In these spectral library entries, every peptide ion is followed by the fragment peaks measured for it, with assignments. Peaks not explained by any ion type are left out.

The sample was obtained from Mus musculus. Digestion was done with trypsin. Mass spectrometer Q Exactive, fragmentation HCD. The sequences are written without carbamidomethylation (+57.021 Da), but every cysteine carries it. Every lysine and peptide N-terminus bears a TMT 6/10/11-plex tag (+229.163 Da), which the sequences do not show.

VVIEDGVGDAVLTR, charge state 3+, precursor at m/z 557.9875
102.055	23	imm(E)
157.097	7	GV internal
158.092	9	y1-NH3
173.055	10	DG internal
175.119	44	y1
215.139	8	LT internal
227.066	13	ED-H2O internal
230.170	60	intact tag
244.092	23	GDA internal
245.076	9	ED internal
259.140	18	y2-NH3
276.166	16	y2
301.243	17	a1
329.238	48	b1
343.161	10	VGDA internal
358.160	8	IED internal
372.223	13	y3-NH3
389.250	31	y3
400.311	8	a2
428.306	96	b2
488.318	23	y4
541.390	77	b3
670.432	35	b4
674.382	20	y6
731.403	100	y7
785.459	39	b5
842.480	85	b6
Posterior probability: 0.99

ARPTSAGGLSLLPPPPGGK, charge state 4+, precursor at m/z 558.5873
167.117	10	PP-CO internal
195.112	16	PP internal
230.170	98	intact tag
294.189	40	y4++
342.715	69	y5++
376.275	33	y1
391.241	28	y6++
439.768	18	y7++
464.263	14	b8++
490.318	24	y3
520.805	23	b9++
555.316	47	b10-H2O++
564.321	100	b10++
587.370	63	y4
611.857	23	b11-H2O++
620.863	41	b11++
677.405	10	b12++
684.422	53	y5
781.475	16	y6
1127.634	15	b10
Posterior probability: 0.99

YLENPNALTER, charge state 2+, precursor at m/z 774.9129
112.087	7	imm(R-NH3)
158.092	9	y1-NH3
175.119	63	y1
212.103	19	NP internal
230.170	100	intact tag
231.097	6	TE internal
283.139	14	PNA internal
365.238	24	a1
388.182	6	y3-NH3
393.233	44	b1
478.322	7	a2
506.317	18	b2
635.359	33	b3
721.407	8	a4
749.402	54	b4
800.425	25	y7
897.440	6	y8-NH3
914.468	25	y8
960.497	10	b6
1031.532	14	b7
1043.510	18	y9
1156.594	25	y10
Posterior probability: 0.99